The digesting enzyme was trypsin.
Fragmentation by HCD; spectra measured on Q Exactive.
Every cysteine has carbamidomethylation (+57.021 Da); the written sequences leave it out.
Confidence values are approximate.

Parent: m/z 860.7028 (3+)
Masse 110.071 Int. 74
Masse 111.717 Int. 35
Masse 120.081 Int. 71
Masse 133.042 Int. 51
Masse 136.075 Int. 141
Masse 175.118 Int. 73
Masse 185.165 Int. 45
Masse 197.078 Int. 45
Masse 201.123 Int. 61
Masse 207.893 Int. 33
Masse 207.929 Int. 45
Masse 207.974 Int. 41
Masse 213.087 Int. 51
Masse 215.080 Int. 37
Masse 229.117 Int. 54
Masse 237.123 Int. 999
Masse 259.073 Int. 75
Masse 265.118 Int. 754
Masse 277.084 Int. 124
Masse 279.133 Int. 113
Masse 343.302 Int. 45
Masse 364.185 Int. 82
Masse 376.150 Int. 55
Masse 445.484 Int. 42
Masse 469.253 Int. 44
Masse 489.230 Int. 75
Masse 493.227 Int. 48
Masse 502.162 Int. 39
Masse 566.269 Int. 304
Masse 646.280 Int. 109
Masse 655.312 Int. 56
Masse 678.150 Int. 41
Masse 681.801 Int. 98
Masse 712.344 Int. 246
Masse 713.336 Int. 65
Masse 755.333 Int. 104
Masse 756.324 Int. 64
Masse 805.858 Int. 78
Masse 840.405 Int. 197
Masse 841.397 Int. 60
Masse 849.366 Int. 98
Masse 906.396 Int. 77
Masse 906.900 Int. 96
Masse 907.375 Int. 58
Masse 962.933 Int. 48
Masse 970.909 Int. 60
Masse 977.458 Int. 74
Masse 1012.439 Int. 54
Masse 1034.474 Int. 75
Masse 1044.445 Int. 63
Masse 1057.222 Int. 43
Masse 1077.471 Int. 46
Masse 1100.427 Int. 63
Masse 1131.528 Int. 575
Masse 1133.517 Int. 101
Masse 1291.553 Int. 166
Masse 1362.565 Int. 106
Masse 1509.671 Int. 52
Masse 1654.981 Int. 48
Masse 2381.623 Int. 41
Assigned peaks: 175.118 y1, 469.253 y3, 655.312 y5, 712.344 y6, 840.405 y7, 977.458 y8, 489.230 y8(2+), 1034.474 y9, 1131.528 y10, 566.269 y10(2+), 1291.553 y11, 646.280 y11(2+), 681.801 y12(2+), 1509.671 y13, 755.333 y13(2+), 805.858 y14(2+), 849.366 y15(2+), 906.396 y16(2+), 970.909 y17(2+), 1044.445 y18(2+), 265.118 b2, 364.185 b3, 493.227 b4, 1012.439 y18-CH4SO(2+), 1100.427 y19-NH3(2+), 237.123 a2, 201.123 int VE-CO, 229.117 int VE, 259.073 int EM(ox)-H2O, 277.084 int EM(ox), 376.150 int VEM(ox), 110.071 H immonium, 120.081 F immonium, 133.042 C(cam) immonium, 136.075 Y immonium, 906.900 y16(2+) isotope
Ranking:
1. TYVEM(ox)ENSTFACPGHQGGEFFR	0.99
Precursor mass error: +0.8 ppm | Explained intensity: 81% | Bonds covered: 18 of 21 | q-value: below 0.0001 | Measured neutral mass: 2579.087 Da